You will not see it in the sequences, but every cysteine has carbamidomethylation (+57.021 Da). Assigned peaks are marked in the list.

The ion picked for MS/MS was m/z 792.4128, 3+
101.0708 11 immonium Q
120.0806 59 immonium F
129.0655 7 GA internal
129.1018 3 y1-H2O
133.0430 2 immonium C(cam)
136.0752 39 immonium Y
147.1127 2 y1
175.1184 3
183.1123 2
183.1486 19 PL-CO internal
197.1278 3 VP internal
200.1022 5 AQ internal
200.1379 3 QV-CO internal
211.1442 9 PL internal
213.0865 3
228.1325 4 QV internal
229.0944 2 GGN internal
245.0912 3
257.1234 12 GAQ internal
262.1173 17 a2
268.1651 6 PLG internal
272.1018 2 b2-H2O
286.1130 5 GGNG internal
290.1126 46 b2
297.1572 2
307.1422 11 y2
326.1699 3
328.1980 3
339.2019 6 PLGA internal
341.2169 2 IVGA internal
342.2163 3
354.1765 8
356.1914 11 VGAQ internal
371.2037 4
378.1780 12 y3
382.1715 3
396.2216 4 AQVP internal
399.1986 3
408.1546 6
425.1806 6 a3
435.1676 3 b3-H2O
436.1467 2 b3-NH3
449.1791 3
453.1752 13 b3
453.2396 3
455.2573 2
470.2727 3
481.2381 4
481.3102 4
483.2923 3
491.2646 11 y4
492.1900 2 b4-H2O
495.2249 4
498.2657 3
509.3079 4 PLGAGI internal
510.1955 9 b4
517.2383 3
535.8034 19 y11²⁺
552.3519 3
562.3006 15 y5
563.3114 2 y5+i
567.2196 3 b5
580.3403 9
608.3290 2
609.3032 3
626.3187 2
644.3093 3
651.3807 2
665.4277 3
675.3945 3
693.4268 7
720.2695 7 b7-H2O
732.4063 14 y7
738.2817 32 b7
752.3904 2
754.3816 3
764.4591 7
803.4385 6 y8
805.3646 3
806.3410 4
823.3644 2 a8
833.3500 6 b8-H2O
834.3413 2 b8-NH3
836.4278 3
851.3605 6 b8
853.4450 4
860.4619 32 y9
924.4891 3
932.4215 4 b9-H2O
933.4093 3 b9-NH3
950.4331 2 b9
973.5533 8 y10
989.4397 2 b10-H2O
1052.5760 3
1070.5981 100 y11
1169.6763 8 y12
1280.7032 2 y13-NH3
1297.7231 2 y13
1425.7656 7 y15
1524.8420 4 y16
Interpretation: (+27.99)-NFYGGNGIVGAQVPLGAGIALACK, very likely
Molecular formula: C106H167N29O31S
Calculated mass: 2374.2104 Da
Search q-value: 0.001

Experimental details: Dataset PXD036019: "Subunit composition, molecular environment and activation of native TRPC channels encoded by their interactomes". The study covers Mus musculus and Rattus norvegicus. Recorded for this sample: material: brain plasma membrane-enriched fraction; genotype: TRPC1 knockout; treatment: affinity purification with anti-TRPC1 antibodies (1A+1B); extract: solubilised in ComplexioLyte CL-91. For digestion, trypsin was used.